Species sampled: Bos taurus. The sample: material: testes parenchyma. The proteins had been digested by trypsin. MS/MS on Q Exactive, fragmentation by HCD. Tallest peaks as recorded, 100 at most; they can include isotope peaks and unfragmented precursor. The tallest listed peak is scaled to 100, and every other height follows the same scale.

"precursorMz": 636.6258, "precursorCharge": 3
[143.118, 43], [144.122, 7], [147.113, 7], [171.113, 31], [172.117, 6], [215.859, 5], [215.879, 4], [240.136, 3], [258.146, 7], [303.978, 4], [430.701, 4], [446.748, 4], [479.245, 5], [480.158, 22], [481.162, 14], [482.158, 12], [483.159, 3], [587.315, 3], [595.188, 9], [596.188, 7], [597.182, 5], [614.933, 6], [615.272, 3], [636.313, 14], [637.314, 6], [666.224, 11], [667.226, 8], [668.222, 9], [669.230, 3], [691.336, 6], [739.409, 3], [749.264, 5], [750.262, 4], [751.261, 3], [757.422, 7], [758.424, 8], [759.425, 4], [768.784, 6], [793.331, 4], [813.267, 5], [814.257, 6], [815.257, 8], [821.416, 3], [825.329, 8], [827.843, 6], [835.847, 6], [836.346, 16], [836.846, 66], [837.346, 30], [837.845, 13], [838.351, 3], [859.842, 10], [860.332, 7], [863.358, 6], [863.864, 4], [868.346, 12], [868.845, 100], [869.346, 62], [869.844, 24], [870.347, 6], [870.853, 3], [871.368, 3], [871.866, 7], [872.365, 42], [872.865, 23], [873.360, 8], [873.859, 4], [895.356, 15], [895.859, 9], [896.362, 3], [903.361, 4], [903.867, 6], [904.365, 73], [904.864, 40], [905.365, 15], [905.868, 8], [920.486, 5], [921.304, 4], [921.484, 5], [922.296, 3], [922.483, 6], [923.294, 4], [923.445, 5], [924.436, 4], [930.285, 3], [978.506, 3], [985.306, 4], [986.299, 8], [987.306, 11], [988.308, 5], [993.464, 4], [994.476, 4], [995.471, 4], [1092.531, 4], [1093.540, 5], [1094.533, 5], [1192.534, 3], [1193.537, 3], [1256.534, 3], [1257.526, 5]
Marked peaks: y7 at 691.336; b8 at 903.361; b13-H2O at 1256.534
Top hit: (+42.01)-M(+15.99)EHGVGYAAATAGTEGATR (0.90)
Mods: acetylation on the N-terminus and oxidation on M1; Molecular formula: C78H122N24O30S; Calculated monoisotopic mass: 1906.8479 Da; Error: +4.0 ppm; Share of listed intensity explained: 1%; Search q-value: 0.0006; Source protein: MAP7 domain containing 2 (MAP7D2, A0AAA9SFZ5); Position in protein: 1-19; Species: Bos taurus; Neutral mass: 1906.856 Da